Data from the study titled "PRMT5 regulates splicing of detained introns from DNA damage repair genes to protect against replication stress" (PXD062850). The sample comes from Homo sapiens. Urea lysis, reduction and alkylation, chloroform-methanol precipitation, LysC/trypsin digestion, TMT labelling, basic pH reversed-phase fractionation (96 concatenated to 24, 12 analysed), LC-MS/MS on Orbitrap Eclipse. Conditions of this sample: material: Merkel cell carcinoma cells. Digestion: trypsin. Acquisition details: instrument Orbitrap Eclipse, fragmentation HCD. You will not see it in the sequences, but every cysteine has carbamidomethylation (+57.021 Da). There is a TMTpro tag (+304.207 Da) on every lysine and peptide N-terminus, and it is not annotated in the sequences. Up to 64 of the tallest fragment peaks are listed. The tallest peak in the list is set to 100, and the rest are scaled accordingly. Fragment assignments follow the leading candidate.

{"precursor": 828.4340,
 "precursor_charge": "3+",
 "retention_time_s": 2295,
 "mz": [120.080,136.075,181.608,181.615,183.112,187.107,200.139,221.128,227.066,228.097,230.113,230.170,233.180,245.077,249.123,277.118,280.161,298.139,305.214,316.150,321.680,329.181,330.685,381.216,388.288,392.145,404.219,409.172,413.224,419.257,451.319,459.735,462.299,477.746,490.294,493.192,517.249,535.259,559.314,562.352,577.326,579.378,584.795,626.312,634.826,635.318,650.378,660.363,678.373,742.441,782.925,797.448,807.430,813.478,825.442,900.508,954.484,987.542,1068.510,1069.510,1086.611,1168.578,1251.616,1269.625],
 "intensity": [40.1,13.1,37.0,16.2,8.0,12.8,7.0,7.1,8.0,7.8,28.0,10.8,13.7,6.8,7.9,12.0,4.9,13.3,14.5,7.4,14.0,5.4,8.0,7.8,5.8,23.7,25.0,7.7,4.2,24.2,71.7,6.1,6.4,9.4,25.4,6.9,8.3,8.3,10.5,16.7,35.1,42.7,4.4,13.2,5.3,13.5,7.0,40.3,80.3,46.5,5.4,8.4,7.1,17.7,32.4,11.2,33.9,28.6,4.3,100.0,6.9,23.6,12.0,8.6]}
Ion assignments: y_1 +K at 451.319; y_2 +Q at 579.378; y_3 +Y at 742.441; y_4 +A at 813.478; y_5 +S at 900.508; y_6 +S at 987.542; y_7 +V at 1086.611; b_1 +N at 419.257; b_2 +A at 490.294; b_3 +S at 577.326; b_4 +T at 678.373; b_5 +F at 825.442; b_6 +E at 954.484; b_7 +D at 1069.510; b_8 +V at 1168.578; b_9 +T at 1269.625; y_2-17 at 562.352; b_3-18 at 559.314; b_4-18 at 660.363; b_5-18 at 807.430; b_9-18 at 1251.616; a_2 at 462.299; a_4 at 650.378; a_5 at 797.448; VS internal at 187.107; TF-28 internal at 221.128; ED-18 internal at 227.066; TQ internal at 230.113; ED internal at 245.077; TF internal at 249.123; FE internal at 277.118; DVT-18 internal at 298.139; DVT internal at 316.150; VTQ internal at 329.181; FED internal at 392.145; SSAY internal at 409.172; TFED internal at 493.192; Imm-F at 120.080; Imm-Y at 136.075; cleaved tag at 305.214
Putative peptide: NASTFEDVTQVSSAYQK (prob. 0.99)
Elemental formula: C96[13C]14H173N23[15N]4O37
Calculated mass: 2482.2837 Da
Mass error: -1.4 ppm
Bond coverage: 16 of 16
Protein match: Src substrate cortactin (CTTN, Q14247)
Location: 320-336
Protein's organism: Homo sapiens
Neutral mass: 2482.280 Da